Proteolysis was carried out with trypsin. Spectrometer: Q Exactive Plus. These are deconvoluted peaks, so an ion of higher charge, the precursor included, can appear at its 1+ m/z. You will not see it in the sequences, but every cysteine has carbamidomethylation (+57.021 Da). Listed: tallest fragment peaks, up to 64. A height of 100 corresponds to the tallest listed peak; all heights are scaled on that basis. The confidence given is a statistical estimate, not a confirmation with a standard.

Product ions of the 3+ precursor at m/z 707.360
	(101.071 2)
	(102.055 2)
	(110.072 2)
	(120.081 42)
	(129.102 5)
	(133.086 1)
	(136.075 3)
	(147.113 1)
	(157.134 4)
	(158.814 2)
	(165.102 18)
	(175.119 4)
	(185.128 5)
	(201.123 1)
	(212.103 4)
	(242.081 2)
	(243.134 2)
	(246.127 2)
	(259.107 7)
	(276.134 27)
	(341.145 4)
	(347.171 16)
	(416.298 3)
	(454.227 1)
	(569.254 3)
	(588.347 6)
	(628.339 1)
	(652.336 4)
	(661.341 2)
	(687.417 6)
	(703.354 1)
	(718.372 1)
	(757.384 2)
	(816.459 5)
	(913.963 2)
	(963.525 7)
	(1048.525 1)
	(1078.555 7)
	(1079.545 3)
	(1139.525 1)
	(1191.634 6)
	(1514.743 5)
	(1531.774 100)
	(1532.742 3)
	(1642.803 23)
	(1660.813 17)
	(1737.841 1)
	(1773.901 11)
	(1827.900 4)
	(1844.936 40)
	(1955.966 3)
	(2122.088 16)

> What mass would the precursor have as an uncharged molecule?
With 1.00728 as the proton mass, (m/z − 1.00728) × 3 = 2119.058 Da.

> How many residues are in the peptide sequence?
18 residues in total.

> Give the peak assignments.
175.119	y1 +R
416.298	y3 +KI
588.347	y5 +GD
687.417	y6 +V
816.459	y7 +E
963.525	y8 +F
1078.555	y9 +D
1191.634	y10 +L
1531.774	y13 +PNE
1660.813	y14 +E
1773.901	y15 +L
1844.936	y16 +A
276.134	b2 +FQ
347.171	b3 +A
652.336	y11-NH3++
757.384	y13-H2O++
1642.803	y14-H2O
1827.900	y16-NH3
913.963	y16-H2O++
1955.966	y17-NH3
259.107	b2-NH3
157.134	internal-AL-CO
185.128	internal-AL
212.103	internal-PN
243.134	internal-LE
341.145	internal-EPN
454.227	internal-LEPN
569.254	internal-PNELD
101.071	Imm-Q
102.055	Imm-E
120.081	Imm-F

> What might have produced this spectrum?
FQALEPNELDFEVGDKIR (secure, 99%)

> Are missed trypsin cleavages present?
No cut occurred after K16, so the count is 1.